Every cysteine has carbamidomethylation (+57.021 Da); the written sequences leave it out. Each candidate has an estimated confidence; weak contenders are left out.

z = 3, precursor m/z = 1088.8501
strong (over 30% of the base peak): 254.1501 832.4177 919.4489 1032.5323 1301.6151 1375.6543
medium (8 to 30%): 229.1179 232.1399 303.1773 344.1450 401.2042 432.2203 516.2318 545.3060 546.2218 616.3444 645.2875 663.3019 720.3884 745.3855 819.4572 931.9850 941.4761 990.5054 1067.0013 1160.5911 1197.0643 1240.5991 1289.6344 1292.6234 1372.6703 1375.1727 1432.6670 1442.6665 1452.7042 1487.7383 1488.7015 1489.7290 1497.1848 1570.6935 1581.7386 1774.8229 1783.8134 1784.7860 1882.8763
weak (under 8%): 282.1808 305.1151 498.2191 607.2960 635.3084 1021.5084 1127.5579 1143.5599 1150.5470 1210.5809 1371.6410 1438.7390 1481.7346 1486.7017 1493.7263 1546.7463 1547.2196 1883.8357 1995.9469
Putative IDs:
  ATVEDFPLCVHLVSDEYEQLSSEALEAGR	firm, 99%
Modified residues: only the fixed ones
Monoisotopic mass: 3263.5292 Da
Explained intensity: 72%
Cleavages seen: 22 of 28
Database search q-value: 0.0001
Measured neutral mass: 3263.528 Da
Order not shown by the fragments: A1-T2, P7-V10, S14-D15, G28-R29
Assignments:
y2: 232.1399
y3: 303.1773
y4: 432.2203
y5: 545.3060
y6: 616.3444
y7: 745.3855
y8: 832.4177
y9: 919.4489
y10: 1032.5323
y11: 1160.5911
y12: 1289.6344
y13: 1452.7042
y14: 1581.7386
y16: 1783.8134
y17: 1882.8763
y18: 1995.9469
y19++: 1067.0013
y23++: 1301.6151
y24++: 1375.1727
y25++: 1432.6670
y26++: 1497.1848
y27++: 1546.7463
b4: 401.2042
b5: 516.2318
b6: 663.3019
b11++: 635.3084
b13: 1481.7346
y11-NH3: 1143.5599
y23-H2O++: 1292.6234
y26-NH3++: 1488.7015
b3-H2O: 254.1501
b5-H2O: 498.2191
b6-H2O: 645.2875
internal VE: 229.1179
internal VED: 344.1450
internal PLCVHL: 720.3884

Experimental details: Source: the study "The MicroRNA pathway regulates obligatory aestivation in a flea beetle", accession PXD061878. The sample was sourced from Psylliodes chrysocephalus. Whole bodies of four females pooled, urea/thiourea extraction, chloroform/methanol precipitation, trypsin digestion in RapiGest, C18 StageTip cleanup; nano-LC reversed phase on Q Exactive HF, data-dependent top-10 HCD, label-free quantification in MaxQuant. Sample details: material: whole body, adult females (pool of 4). For digestion, trypsin was used. Ion dissociation was performed by HCD.